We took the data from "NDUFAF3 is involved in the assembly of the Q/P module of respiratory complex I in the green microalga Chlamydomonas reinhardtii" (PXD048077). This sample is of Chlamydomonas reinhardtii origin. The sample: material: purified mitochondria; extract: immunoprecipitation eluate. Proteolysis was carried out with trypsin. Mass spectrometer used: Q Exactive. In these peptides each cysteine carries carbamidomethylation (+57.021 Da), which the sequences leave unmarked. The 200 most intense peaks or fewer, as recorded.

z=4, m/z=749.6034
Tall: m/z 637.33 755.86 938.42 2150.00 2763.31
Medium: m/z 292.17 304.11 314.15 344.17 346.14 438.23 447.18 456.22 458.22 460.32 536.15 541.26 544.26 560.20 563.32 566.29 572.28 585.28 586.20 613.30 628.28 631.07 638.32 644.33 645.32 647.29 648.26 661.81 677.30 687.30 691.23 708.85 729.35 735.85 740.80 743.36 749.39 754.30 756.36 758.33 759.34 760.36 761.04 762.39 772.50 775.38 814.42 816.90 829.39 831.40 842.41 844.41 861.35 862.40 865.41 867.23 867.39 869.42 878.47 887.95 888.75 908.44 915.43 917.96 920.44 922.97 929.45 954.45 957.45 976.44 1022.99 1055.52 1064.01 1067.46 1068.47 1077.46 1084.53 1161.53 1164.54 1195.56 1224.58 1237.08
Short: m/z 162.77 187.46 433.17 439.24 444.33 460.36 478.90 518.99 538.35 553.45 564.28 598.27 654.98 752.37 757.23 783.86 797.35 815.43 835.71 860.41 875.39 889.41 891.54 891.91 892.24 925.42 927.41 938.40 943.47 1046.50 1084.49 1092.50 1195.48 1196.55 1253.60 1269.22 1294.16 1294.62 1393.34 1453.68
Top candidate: TMVADAEKSLEYFSEVKEADDAGAFGSK
P(correct): 90%
Mods: none; Precursor error: +1.3 ppm; Backbone bonds with an ion: 15 of 27; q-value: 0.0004; Observed mass: 2994.384 Da
Marked peaks: b3-H2O = 314.15, y4 = 438.23, b9-H2O 2+ = 458.22, y6 = 566.29, y7 = 637.33, b13 2+ = 743.36, y8 = 752.37, y15 2+ = 755.86, y16 2+ = 829.39, y9 = 867.39, y25 3+ = 888.75, b16-H2O 2+ = 891.91, b9-H2O = 915.43, y10 = 938.42, y19-H2O 2+ = 1022.99, b10 = 1046.50, y11 = 1067.46, y11 isotope = 1068.47, y12 = 1195.56, y13 = 1294.62, y20 = 2150.00, y26 = 2763.31